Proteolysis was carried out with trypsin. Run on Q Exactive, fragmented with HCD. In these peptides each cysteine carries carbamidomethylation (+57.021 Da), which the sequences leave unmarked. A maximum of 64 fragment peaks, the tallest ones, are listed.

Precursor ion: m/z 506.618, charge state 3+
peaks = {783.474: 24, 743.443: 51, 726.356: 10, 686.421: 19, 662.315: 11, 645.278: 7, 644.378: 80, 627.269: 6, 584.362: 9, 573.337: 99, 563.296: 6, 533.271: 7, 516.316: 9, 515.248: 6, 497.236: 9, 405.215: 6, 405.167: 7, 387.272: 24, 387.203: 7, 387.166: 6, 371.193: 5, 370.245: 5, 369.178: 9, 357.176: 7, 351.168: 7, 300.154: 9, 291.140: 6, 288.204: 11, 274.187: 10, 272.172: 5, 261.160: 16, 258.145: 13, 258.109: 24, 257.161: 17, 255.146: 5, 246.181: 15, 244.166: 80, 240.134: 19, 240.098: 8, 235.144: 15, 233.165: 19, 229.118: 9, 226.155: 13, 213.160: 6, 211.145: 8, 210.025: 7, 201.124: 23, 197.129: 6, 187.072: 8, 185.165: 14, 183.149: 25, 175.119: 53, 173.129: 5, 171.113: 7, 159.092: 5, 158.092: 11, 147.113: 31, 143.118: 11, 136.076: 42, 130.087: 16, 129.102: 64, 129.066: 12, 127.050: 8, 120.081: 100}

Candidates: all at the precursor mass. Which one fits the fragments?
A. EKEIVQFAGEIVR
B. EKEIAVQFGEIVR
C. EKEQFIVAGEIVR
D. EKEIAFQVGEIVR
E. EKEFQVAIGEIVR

EKEQFIVAGEIVR, labeled C.

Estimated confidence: 0.99
Fragment assignments: 120.08 immonium F, 129.07 internal AG, 143.12 internal VA-CO, 158.09 y1-NH3, 171.11 internal VA, 175.12 y1, 185.17 internal IV-CO, 187.07 internal GE, 213.16 internal IV, 233.17 internal FI-CO, 240.10 internal EQ-H2O, 240.13 b2-H2O, 257.16 y2-NH3, 258.11 internal EQ, 258.15 b2, 261.16 internal FI, 274.19 y2, 300.15 internal GEI, 357.18 internal VAGE, 369.18 b3-H2O, 370.25 y3-NH3, 371.19 internal AGEI, 387.27 y3, 497.24 b4-H2O, 515.25 b4, 516.32 y4, 533.27 internal KEQF, 573.34 y5, 644.38 y6, 662.32 b5, 743.44 y7